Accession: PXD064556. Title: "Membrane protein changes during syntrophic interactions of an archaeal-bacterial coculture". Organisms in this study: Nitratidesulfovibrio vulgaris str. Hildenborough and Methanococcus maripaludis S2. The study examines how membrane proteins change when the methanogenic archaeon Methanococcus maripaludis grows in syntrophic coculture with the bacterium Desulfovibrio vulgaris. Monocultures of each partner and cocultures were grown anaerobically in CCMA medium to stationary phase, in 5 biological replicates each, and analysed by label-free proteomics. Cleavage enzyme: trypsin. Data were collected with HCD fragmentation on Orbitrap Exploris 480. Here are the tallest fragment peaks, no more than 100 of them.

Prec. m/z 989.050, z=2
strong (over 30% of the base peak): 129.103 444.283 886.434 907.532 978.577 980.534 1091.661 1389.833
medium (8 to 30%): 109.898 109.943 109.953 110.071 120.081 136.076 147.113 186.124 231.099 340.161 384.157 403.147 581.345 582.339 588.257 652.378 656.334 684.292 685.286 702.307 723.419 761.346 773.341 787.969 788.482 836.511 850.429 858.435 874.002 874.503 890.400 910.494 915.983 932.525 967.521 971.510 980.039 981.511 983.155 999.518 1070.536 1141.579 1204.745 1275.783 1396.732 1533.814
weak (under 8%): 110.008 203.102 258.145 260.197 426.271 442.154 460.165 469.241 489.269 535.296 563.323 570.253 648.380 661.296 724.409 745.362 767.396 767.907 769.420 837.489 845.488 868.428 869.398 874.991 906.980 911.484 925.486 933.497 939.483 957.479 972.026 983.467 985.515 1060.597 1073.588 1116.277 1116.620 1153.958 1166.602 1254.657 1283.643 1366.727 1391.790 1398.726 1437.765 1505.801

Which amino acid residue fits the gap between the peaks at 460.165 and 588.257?
gap=128.092; residue=lysine (K); residue mass=128.095

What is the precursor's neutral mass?
Take the m/z, subtract 1.00728, multiply what remains by 2, and you get 1976.085 Da.

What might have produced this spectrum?
TEGDGKNAILAALAAHPSLK, 99%

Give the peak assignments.
110.071: immonium H
129.103: y1-H2O
147.113: y1
186.124: int. GK
203.102: a2
231.099: b2
260.197: y2
403.147: b4
426.271: y4-H2O
442.154: b5-H2O
444.283: y4
460.165: b5
563.323: y5-H2O
570.253: b6-H2O
581.345: y5
588.257: b6
652.378: y6
684.292: b7-H2O
685.286: b7-NH3
702.307: b7
723.419: y7
767.396: b16++
773.341: b8
787.969: y16++
836.511: y8
845.488: y17++
850.429: b18-H2O++
858.435: a9
868.428: b9-H2O
869.398: b9-NH3
874.002: y18++
874.503: y18++ iso1
886.434: b9
906.980: b19-H2O++
907.532: y9
915.983: b19++
978.577: y10
980.039: parent-H2O++
980.534: parent-NH3++
981.511: b10-H2O
999.518: b10
1070.536: b11
1091.661: y11
1141.579: b12
1204.745: y12
1254.657: b13
1275.783: y13
1389.833: y14
1396.732: b15
1505.801: a16
1533.814: b16

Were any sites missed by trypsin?
1 (after K6).

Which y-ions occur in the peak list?
y1, y2, y4, y5, y6, y7, y8, y9, y10, y11, y12, y13, y14, y16, y17 and y18.

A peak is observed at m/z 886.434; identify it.
The annotation at m/z 886.434 is b9, which stands for the first 9 residues (TEGDGKNAI), charge 1+.